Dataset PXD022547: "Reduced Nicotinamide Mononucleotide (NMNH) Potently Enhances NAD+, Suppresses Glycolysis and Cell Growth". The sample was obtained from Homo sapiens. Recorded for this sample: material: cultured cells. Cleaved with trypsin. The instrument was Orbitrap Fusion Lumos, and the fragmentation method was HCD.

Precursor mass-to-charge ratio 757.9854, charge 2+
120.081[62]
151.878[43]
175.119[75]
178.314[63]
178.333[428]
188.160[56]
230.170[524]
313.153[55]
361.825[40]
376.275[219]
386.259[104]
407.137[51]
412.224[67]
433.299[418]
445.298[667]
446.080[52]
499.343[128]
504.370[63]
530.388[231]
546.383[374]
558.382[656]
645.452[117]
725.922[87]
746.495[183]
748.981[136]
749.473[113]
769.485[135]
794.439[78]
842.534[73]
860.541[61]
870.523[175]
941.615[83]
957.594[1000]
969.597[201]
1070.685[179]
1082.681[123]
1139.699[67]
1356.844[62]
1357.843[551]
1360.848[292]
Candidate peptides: {"SK[+229.1629]LPNTVLGK[+229.1629]": "99%"}
Mods: a TMT 6/10/11-plex tag on K2 and a TMT 6/10/11-plex tag on K10 | Share of listed intensity explained: 71% | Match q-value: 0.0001 | Protein: EH domain-containing protein 1 (EHD1, Q9H4M9) | Taxon: Homo sapiens | Order not fixed by the main ion series: S1-K2
Fragment assignments: 957.59 y7, 445.30 b2, 558.38 b3, 230.17 intact tag, 433.30 y2, 546.38 y3, 530.39 a3, 376.28 y1, 969.60 b7, 746.50 y5, 1070.69 y8, 870.52 b6, 748.98 p-H2O(2+), 769.49 b5, 1082.68 b8, 645.45 y4, 749.47 p-NH3(2+), 842.53 y6-H2O, 1139.70 b9, 860.54 y6, 313.15 internal-PNT